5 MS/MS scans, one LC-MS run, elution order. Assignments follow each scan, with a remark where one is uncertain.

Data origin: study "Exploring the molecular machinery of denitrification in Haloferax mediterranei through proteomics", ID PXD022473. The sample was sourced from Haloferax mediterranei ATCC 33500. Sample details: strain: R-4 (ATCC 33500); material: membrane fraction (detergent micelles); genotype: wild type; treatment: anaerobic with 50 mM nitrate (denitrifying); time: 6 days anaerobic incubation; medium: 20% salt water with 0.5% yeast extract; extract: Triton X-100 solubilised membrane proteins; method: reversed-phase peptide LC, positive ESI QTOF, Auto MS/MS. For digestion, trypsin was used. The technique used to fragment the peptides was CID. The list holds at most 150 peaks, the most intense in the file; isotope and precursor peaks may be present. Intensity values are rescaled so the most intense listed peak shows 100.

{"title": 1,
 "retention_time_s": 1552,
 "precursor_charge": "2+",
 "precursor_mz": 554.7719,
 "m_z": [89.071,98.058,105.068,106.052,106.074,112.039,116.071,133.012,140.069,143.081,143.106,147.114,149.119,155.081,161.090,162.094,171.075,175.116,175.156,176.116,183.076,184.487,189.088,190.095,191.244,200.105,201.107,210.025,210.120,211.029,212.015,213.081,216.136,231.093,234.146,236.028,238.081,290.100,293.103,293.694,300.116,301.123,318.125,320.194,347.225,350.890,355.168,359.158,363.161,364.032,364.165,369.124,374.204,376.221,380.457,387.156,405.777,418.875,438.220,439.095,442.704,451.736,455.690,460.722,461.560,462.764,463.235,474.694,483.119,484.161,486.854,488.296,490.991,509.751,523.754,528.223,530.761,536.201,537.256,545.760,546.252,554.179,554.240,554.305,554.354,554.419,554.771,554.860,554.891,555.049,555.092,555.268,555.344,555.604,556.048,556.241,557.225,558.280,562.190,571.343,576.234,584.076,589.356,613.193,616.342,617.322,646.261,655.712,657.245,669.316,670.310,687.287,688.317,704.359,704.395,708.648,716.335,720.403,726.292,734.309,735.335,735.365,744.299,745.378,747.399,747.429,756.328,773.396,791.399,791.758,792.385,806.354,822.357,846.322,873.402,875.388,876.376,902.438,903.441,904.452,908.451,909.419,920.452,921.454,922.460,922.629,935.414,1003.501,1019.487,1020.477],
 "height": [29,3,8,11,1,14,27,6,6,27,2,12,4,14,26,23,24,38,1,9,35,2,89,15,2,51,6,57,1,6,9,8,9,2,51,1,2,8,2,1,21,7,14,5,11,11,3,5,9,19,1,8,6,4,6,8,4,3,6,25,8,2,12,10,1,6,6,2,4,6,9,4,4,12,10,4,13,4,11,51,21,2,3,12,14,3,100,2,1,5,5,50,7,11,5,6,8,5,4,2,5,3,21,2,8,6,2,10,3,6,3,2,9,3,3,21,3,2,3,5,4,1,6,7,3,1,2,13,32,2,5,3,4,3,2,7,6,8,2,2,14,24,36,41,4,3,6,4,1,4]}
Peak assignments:
mz,ion
147.114,y1
234.146,y2
347.225,y3
589.356,y5
704.395,y6
791.399,y7
920.452,y8
189.088,b2
318.125,b3
875.388,b8
216.136,y2-H2O
571.343,y5-H2O
773.396,y7-H2O
902.438,y8-H2O
1003.501,y9-H2O
171.075,b2-H2O
300.116,b3-H2O
387.156,b4-H2O
744.299,b7-H2O
161.090,a2
545.760,precursor-H2O^2
546.252,precursor-NH3^2
554.771,precursor^2
301.123,b3-H2O+i
903.441,y8-H2O+i
921.454,y8+i
922.460,y8+2i
Likeliest peptide: STESDELISK (0.99)
Modified residues: none; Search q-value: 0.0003; Precursor neutral mass: 1107.529 Da; Stretches of unproven order: S1-T2, E6-L7

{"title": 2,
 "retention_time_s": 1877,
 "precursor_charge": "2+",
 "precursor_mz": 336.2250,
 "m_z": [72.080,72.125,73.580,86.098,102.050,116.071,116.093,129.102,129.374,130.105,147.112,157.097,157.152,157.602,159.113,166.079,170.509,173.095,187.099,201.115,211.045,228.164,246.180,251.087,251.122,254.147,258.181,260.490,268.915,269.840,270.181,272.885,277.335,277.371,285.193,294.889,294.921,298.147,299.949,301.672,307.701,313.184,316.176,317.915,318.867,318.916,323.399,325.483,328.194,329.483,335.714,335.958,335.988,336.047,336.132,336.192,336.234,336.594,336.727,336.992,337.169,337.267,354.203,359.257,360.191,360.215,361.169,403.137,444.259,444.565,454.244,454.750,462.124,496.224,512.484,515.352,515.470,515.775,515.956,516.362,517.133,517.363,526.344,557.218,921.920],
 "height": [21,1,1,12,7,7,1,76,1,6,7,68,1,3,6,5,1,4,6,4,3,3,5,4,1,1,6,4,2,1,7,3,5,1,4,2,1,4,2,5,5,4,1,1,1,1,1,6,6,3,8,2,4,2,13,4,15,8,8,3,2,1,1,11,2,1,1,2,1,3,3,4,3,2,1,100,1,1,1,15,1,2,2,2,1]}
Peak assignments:
mz,ion
147.112,y1
246.180,y2
359.257,y3
515.352,y5
258.181,y5^2
157.097,b2
313.184,b4
129.102,a2
285.193,a4
270.181,GVI internal
72.080,immonium V
86.098,immonium L/I
130.105,a2+i
Likeliest peptide: GVGVIVK (0.65)
Precursor neutral mass: 670.435 Da

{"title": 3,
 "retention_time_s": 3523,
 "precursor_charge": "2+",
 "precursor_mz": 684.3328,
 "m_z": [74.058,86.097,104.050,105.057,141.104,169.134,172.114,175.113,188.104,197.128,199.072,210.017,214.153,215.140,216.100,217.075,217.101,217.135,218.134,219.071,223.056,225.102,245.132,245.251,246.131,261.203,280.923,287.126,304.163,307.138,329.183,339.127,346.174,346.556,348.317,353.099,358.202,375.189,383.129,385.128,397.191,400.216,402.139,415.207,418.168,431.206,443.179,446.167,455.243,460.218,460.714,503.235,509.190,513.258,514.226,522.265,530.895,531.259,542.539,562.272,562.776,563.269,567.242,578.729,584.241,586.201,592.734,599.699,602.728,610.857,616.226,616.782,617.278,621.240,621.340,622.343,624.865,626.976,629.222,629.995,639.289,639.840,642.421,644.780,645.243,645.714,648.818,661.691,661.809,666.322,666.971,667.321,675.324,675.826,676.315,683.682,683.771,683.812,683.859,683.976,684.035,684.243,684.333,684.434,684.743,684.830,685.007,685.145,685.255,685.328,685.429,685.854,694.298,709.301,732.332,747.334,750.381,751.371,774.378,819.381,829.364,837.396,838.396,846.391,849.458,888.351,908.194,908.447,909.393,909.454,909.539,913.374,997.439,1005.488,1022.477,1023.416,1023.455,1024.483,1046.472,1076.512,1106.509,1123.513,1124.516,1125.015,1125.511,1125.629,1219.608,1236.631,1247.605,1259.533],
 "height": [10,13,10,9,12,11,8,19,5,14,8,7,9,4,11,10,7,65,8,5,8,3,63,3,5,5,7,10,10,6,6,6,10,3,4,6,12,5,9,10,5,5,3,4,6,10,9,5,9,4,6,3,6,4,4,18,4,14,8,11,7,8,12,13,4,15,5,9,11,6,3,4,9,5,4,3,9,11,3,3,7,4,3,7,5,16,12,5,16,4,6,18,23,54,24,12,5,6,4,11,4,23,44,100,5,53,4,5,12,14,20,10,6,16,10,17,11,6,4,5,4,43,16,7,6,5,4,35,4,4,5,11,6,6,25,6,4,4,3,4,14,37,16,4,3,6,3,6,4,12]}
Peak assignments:
mz,ion
304.163,y2
522.265,y4
621.340,y5
750.381,y6
837.396,y7
908.447,y8
1022.477,y9
562.272,y10^2
1236.631,y11
245.132,b2
346.174,b3
460.218,b4
531.259,b5
747.334,b7
846.391,b8
503.235,y9-NH3^2
1106.509,y10-NH3
1219.608,y11-NH3
513.258,b5-H2O
514.226,b5-NH3
829.364,b8-NH3
217.135,a2
675.324,precursor-H2O^2
675.826,precursor-NH3^2
684.333,precursor^2
329.183,LTN internal
400.216,LTNA internal
86.097,immonium L/I
562.776,y10^2+i
622.343,y5+i
684.830,precursor^2+i
838.396,y7+i
909.454,y8+i
Likeliest peptide: MLTNASEVFAER (0.99)
Modified residues: none; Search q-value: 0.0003; Taxon: Haloferax mediterranei; Precursor neutral mass: 1366.651 Da; Stretches of unproven order: F9-A10, E11-R12

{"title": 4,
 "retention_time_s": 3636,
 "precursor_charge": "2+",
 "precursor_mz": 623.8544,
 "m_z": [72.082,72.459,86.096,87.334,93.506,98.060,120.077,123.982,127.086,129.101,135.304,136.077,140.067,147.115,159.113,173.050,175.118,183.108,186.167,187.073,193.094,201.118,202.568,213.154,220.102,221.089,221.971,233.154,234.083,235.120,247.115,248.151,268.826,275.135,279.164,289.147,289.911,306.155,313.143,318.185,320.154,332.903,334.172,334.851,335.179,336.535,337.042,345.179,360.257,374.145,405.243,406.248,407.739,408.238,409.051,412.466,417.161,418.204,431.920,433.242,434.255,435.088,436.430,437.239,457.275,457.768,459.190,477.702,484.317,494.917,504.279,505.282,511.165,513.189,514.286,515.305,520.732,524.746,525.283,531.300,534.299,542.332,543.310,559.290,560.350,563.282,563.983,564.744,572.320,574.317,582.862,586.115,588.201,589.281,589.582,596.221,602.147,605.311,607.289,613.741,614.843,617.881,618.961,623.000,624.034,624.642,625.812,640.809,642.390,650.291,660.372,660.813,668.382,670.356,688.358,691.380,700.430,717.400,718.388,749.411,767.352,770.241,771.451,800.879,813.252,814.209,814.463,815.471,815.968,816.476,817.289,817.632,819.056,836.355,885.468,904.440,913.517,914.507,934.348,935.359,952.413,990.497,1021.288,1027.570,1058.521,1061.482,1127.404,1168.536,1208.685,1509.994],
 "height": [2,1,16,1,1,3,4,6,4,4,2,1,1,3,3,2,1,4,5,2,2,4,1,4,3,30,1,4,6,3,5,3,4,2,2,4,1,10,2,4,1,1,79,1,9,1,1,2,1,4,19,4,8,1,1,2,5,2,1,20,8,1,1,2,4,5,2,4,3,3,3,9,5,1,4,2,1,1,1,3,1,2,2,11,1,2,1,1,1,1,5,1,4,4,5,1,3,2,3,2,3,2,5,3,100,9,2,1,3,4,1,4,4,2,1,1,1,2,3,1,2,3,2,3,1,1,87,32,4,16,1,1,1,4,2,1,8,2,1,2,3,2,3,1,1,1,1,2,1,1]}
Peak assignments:
mz,ion
147.115,y1
717.400,y7
814.463,y8
407.739,y8^2
913.517,y9
457.275,y9^2
221.089,b2
334.172,b3
433.242,b4
688.358,b7
129.101,y1-H2O
642.390,y6-H2O
670.356,b7-H2O
193.094,a2
660.372,a7
614.843,precursor-H2O^2
72.082,immonium V
86.096,immonium L/I
136.077,immonium Y
408.238,y8^2+i
815.471,y8+i
816.476,y8+2i
Likeliest peptide: GYLVPGTPTLTK (0.90)
Modified residues: none; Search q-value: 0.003; Precursor neutral mass: 1245.694 Da; Stretches of unproven order: G1-Y2, G6-T7, P8-T11

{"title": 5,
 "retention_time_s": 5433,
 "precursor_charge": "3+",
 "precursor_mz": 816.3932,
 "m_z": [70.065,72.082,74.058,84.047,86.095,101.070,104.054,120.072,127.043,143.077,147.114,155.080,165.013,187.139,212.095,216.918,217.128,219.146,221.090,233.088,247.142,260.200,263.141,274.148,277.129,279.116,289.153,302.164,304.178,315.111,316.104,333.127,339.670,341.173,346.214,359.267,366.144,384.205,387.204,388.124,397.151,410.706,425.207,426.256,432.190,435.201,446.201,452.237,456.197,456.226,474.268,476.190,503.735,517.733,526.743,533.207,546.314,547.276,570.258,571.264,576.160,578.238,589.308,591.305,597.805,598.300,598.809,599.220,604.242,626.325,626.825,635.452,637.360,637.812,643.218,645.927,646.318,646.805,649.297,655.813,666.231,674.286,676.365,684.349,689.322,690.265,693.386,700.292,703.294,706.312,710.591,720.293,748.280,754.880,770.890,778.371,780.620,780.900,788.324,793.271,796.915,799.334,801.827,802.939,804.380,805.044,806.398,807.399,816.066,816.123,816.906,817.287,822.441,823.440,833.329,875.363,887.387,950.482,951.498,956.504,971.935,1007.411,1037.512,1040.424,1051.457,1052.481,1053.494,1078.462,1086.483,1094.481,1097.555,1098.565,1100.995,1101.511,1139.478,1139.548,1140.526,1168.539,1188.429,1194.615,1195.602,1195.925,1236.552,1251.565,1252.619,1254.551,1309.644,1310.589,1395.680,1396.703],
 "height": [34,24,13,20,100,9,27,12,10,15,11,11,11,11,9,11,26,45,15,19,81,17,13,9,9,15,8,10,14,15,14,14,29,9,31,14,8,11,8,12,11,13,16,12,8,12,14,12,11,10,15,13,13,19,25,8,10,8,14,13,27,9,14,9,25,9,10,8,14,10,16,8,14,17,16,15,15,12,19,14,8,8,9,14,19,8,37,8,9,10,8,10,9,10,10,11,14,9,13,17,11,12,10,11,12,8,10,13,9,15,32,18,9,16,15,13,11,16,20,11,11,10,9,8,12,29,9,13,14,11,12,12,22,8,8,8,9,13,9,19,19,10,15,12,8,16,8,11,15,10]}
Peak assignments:
mz,ion
147.114,y1
260.200,y2
359.267,y3
693.386,y6
822.441,y7
950.482,y8
1097.555,y9
1194.615,y10
597.805,y10^2
626.325,y11^2
1395.680,y13
754.880,y14^2
1100.995,y21^2
247.142,b2
346.214,b3
1052.481,b10
676.365,y6-NH3
589.308,y10-NH3^2
646.318,y12-NH3^2
796.915,y15-NH3^2
219.146,a2
387.204,VVGM internal
70.065,immonium P
72.082,immonium V
86.095,immonium L/I
101.070,immonium Q
104.054,immonium M
1098.565,y9+i
Likeliest peptide: FVVGMGSC(cam)TISGGPFQEGYNVIK (0.99)
Modified residues: carbamidomethylation on C8; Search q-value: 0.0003; Taxon: Haloferax mediterranei; Precursor neutral mass: 2446.158 Da; Stretches of unproven order: F1-V2, G4-T9, S11-G12, G18-N20